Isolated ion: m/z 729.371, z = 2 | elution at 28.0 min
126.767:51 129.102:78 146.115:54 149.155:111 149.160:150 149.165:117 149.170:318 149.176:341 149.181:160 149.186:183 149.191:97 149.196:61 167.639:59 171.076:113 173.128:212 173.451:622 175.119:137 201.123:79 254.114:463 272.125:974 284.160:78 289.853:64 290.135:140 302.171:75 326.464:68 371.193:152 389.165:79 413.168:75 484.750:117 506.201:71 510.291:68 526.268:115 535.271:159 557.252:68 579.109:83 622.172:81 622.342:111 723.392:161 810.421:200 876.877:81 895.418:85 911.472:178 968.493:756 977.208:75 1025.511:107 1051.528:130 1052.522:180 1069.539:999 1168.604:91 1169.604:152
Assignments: 175.119 [y1]; 622.342 [y5]; 723.392 [y6]; 810.421 [y7]; 911.472 [y8]; 968.493 [y9]; 484.750 [y9++]; 1069.539 [y10]; 535.271 [y10++]; 1168.604 [y11]; 290.135 [b3]; 1051.528 [y10-H2O]; 1052.522 [y10-NH3]; 526.268 [y10-H2O++]; 171.076 [b2-H2O]; 272.125 [b3-H2O]; 371.193 [b4-H2O]; 173.128 [internal-TV-CO]; 201.123 [internal-TV]; 284.160 [internal-TTV-H2O]; 302.171 [internal-TTV]
Rank 1: STTVTGTSTGH[Carbamidomethyl]PVR
ID confidence: 0.70
Lower-ranked matches: none close

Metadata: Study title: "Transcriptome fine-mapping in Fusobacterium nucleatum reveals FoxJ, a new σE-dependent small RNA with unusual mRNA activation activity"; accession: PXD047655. The sample was prepared from Fusobacterium nucleatum subsp. nucleatum ATCC 23726. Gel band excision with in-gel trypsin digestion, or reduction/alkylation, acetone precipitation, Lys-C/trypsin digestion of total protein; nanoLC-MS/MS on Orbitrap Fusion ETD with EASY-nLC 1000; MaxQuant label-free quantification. Sample conditions: strain: ATCC 23726; material: cells; genome: NZ_CP028109.1. Digestion enzyme: trypsin. The instrument in this experiment was Orbitrap Fusion; ions were fragmented by HCD.